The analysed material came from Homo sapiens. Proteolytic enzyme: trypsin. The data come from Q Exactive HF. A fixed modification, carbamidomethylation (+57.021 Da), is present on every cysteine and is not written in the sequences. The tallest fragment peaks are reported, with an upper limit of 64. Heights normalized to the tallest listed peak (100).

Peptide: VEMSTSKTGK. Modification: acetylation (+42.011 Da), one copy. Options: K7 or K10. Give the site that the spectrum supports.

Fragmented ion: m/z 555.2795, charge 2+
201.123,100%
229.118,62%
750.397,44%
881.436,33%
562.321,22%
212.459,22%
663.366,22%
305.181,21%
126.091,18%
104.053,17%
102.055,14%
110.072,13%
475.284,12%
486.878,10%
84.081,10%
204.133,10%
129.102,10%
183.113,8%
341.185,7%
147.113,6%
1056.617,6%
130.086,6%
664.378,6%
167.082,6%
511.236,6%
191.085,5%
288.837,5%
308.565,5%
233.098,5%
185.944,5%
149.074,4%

Evidence: y1 at 147.113, y2 at 204.133 and y3 at 305.181. Fits K7. Does not fit K10. VEMSTSK(+42.01)TGK, modified at K7.

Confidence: secure, 99%
Fragment ions:
| m/z | ion |
|---|---|
| 84.081 | imm(K-NH3) |
| 102.055 | imm(E) |
| 104.053 | imm(M) |
| 126.091 | imm(K(ac)-NH3) |
| 129.102 | y1-H2O |
| 130.086 | y1-NH3 |
| 147.113 | y1 |
| 201.123 | a2 |
| 204.133 | y2 |
| 229.118 | b2 |
| 305.181 | y3 |
| 475.284 | y4 |
| 562.321 | y5 |
| 663.366 | y6 |
| 750.397 | y7 |
| 881.436 | y8 |